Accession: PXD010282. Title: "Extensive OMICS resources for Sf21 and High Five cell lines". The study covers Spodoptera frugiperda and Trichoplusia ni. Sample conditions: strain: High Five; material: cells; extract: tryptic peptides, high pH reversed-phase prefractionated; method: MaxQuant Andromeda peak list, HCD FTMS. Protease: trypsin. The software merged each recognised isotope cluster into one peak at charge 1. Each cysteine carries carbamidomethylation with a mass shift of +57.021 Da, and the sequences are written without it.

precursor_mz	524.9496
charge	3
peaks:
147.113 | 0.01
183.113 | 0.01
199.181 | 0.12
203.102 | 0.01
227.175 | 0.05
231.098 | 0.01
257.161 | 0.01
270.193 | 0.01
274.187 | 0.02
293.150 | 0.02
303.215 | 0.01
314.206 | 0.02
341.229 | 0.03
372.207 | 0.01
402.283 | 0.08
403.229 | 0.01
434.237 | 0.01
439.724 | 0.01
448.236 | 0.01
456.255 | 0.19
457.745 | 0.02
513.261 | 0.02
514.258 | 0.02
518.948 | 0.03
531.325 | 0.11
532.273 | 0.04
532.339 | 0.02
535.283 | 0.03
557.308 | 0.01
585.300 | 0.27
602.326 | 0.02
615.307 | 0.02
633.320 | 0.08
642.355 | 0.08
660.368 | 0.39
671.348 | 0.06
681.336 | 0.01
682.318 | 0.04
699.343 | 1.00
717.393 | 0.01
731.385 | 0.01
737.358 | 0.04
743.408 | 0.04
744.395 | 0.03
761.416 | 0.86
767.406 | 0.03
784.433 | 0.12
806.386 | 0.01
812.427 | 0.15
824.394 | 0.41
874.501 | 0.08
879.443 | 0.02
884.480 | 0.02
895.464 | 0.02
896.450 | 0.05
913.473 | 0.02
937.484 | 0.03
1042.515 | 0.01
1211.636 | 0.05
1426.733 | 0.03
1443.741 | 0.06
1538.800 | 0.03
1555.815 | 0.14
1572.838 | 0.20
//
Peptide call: RLADENITEEVRK
Posterior probability: 99%
Modifications: none
Error: +0.2 ppm
Backbone bonds with an ion: 11 of 12
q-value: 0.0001
Organism: Trichoplusia ni
Measured neutral mass: 1571.827 Da
Annotation:
147.113 → y1
203.102 → int. TE-CO
231.098 → int. TE
257.161 → y4-H2O++
270.193 → b2
293.150 → b5++
303.215 → y2
341.229 → b3
372.207 → y6-H2O++
402.283 → y3
448.236 → b8-H2O++
456.255 → b4
518.948 → precursor-H2O+++
531.325 → y4
557.308 → a5
585.300 → b5
642.355 → y5-H2O
660.368 → y5
671.348 → a6
681.336 → b6-H2O
682.318 → b6-NH3
699.343 → b6
743.408 → y6-H2O
744.395 → y6-NH3
761.416 → y6
784.433 → a7
812.427 → b7
874.501 → y7
895.464 → b8-H2O
896.450 → b8-NH3
913.473 → b8
1042.515 → b9
1426.733 → b12
1572.838 → precursor